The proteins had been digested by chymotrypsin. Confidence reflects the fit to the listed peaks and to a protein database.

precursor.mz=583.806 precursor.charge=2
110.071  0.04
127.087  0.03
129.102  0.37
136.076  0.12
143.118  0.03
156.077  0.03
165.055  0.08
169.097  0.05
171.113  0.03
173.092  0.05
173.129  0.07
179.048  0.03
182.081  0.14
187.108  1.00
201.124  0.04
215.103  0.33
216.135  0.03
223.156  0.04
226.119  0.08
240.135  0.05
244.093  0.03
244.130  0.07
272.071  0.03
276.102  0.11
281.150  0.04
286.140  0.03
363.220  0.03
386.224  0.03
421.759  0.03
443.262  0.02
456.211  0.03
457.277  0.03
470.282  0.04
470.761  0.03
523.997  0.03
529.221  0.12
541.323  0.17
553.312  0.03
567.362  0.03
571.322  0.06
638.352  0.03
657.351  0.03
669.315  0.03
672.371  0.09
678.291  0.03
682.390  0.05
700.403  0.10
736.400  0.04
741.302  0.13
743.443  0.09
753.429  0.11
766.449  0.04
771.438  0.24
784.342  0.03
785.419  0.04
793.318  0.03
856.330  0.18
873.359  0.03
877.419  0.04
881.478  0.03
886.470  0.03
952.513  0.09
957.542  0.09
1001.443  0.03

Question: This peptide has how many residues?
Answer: Number of residues: 10.

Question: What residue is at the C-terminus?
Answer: Tyrosine, i.e. Y.

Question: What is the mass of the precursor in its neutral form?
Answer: 1165.597 Da, obtained as 2 × (m/z − 1.00728).

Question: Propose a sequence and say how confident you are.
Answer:
1) DVADKKQTVY | confident, 99%

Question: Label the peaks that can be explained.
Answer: {"182.081": "y1+ +Y", "281.150": "y2+ +V", "638.352": "y5+ +KQT", "766.449": "y6+ +K", "881.478": "y7+ +D", "952.513": "y8+ +A", "215.103": "b2+ +DV", "286.140": "b3+ +A", "657.351": "b6+ +DKK", "785.419": "b7+ +Q", "886.470": "b8+ +T", "187.108": "a2+", "443.262": "internal-ADKK", "457.277": "internal-KQTV", "136.076": "Y immonium"}

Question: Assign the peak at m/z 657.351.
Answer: The ion b6+ gives the peak at m/z 657.351; it corresponds to the first 6 residues (DVADKK), charge 1+.

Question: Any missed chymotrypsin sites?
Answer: None were missed.

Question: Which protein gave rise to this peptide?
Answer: C-CAP/cofactor C-like domain-containing protein (cas-1, Q95YA9), residues 1063 to 1072.

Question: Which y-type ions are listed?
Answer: y1, y2, y5, y6, y7 and y8.